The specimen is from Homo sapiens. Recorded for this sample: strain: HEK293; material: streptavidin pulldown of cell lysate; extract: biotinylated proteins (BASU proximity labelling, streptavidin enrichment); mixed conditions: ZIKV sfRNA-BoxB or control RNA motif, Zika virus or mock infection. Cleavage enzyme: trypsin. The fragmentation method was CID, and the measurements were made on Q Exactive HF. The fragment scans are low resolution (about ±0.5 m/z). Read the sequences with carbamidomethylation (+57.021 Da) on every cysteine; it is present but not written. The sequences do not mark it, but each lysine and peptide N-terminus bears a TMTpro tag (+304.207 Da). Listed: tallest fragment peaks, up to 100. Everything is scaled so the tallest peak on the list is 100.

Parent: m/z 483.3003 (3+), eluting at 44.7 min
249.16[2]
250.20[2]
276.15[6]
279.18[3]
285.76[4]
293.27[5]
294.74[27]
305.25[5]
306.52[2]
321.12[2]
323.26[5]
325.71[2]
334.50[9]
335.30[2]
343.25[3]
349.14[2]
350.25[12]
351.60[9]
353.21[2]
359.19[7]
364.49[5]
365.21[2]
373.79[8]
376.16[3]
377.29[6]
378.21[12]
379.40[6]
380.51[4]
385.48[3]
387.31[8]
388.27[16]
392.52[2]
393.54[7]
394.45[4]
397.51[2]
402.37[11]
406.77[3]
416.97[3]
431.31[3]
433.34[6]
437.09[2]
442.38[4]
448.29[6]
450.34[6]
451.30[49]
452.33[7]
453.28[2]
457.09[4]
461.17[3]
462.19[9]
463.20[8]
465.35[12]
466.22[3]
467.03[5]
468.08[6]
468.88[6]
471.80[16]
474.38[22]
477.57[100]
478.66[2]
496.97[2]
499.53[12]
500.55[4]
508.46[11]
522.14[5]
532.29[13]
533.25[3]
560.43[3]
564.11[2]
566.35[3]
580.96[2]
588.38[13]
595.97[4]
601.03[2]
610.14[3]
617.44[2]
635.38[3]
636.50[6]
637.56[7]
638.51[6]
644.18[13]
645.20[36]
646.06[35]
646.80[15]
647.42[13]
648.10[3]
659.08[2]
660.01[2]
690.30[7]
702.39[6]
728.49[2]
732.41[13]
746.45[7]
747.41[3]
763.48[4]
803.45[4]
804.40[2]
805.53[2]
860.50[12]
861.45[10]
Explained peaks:
  294.74 y2++
  373.79 b4++
  402.37 y4++
  451.30 y1
  452.33 y1 13C
  477.57 prec-H2O+++
  499.53 b6++ or y6-H2O++
  508.46 y6++
  532.29 b2
  533.25 b2 13C
  588.38 y2
  617.44 a3
  702.39 y3
  728.49 b4-H2O
  746.45 b4
  747.41 b4 13C
  803.45 y4
  804.40 y4 13C
  860.50 b5
Proposed peptide: QVITNHK
Est. probability: 0.99
Runners-up: -
Modified residues: only the fixed ones
Elemental formula: C52[13C]14H112N14[15N]4O17
Calculated mass: 1446.8804 Da
Intensity explained: 37%
Bonds covered: 6 of 6
Species: Homo sapiens
Measured neutral mass: 1446.879 Da
Order taken from the database: none